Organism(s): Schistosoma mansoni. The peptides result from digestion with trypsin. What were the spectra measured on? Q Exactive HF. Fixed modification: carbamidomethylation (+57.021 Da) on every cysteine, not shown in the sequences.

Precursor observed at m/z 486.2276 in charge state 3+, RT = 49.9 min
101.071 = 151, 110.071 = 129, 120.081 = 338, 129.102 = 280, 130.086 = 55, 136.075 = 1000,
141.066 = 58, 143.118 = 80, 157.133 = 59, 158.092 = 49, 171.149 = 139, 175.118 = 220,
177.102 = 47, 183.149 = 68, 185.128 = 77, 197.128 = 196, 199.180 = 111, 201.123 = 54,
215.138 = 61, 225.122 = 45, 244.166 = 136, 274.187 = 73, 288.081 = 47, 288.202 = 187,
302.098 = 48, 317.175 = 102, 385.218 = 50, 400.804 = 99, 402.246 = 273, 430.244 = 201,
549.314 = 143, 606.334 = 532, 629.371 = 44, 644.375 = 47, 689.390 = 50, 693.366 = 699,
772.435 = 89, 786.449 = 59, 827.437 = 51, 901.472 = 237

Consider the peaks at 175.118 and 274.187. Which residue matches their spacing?
Here the gap is 99.069, a match for valine (V) with its residue mass of 99.068.

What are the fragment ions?
101.071	imm Q
120.081	imm F
136.075	imm Y
157.133	internal LA-CO
158.092	y1-NH3+
175.118	y1+
185.128	internal LA
215.138	a2+
225.122	b2-H2O+
274.187	y2+
288.081	internal DDG
302.098	internal ADD
385.218	y3-NH3+
402.246	y3+
549.314	y4+
606.334	y5+
693.366	y6+

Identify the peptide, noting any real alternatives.
ELADDGYSGFQVR
Match probability: 0.99

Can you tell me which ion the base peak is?
The ion imm Y gives the peak at m/z 136.075; it corresponds to the immonium ion of tyrosine.

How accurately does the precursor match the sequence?
Calc. m/z 486.2283, error -1.4 ppm.

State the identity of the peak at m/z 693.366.
At m/z 693.366: y6+, corresponding to the last 6 residues (SGFQVR), charge 1+.